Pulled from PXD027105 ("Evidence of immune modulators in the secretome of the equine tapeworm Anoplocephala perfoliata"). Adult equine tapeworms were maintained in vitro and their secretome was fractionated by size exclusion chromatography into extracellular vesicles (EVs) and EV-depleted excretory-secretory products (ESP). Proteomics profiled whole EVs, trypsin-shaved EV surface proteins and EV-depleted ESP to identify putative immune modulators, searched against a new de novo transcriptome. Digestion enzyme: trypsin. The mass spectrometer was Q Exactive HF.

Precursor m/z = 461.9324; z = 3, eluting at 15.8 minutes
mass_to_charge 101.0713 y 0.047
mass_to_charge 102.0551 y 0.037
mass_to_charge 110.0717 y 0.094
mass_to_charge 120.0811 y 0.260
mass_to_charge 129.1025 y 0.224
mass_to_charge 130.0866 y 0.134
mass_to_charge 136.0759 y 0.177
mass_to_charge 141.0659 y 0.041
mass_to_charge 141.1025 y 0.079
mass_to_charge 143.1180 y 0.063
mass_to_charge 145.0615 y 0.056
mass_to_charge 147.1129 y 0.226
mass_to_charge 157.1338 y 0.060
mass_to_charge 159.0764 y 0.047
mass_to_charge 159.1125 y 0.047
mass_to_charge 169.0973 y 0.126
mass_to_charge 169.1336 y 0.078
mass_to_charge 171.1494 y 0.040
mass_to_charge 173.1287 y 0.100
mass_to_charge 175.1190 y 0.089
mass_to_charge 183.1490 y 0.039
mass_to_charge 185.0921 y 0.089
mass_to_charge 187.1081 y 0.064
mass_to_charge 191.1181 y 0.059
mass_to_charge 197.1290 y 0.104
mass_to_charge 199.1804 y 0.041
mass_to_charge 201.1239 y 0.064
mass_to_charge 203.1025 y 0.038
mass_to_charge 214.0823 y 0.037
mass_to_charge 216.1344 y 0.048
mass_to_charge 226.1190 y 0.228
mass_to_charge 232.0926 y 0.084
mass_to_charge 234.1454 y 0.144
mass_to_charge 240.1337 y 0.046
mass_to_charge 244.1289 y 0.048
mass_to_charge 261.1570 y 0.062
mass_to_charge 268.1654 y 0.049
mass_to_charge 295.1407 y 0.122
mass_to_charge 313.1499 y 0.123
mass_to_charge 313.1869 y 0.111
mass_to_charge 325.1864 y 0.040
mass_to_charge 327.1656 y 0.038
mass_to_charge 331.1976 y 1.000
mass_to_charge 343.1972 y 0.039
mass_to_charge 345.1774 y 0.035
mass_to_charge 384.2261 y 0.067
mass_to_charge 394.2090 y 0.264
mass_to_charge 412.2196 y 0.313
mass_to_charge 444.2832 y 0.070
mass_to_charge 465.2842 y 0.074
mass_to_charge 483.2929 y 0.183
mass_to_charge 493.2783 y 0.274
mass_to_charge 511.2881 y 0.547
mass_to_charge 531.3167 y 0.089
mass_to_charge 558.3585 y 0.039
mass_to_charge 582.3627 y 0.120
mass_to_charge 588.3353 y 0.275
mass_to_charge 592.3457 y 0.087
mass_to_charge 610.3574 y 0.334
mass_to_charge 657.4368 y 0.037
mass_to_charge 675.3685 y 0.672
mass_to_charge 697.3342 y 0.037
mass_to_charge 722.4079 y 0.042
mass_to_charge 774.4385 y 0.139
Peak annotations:
m/z 147.1129: y1 +K
m/z 234.1454: y2 +S
m/z 331.1976: y3 +P
m/z 444.2832: y4 +L
m/z 531.3167: y5 +S
m/z 588.3353: y6 +G
m/z 675.3685: y7 +S
m/z 774.4385: y8 +V
m/z 197.1290: b2 +VP
m/z 268.1654: b3 +A
m/z 325.1864: b4 +G
m/z 412.2196: b5 +S
m/z 511.2881: b6 +V
m/z 610.3574: b7 +V
m/z 129.1025: y1-H2O
m/z 130.0866: y1-NH3
m/z 216.1344: y2-H2O
m/z 313.1869: y3-H2O
m/z 394.2090: b5-H2O
m/z 493.2783: b6-H2O
m/z 592.3457: b7-H2O
m/z 169.1336: a2
m/z 384.2261: a5
m/z 483.2929: a6
m/z 582.3627: a7
m/z 141.1025: int PA-CO
m/z 145.0615: int GS
m/z 159.1125: int SV-CO
m/z 169.0973: int PA
m/z 173.1287: int SL-CO
m/z 185.0921: int PS
m/z 187.1081: int SV
m/z 201.1239: int SL
m/z 214.0823: int SGS-H2O
m/z 226.1190: int PAG
m/z 232.0926: int SGS
m/z 244.1289: int GSV
m/z 313.1499: int PAGS
m/z 343.1972: int GSVV
m/z 345.1774: int SGSL
Possible sequences:
* VPAGSVVVSGSLPSK | very high, 98%
PTMs: none; Chemical formula: C61H106N16O20; Calculated monoisotopic mass: 1382.7769 Da; Precursor mass error: -1.1 ppm; Matched intensity: 81%; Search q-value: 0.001; Precursor neutral mass: 1382.775 Da; Order not shown by the fragments: V1-P2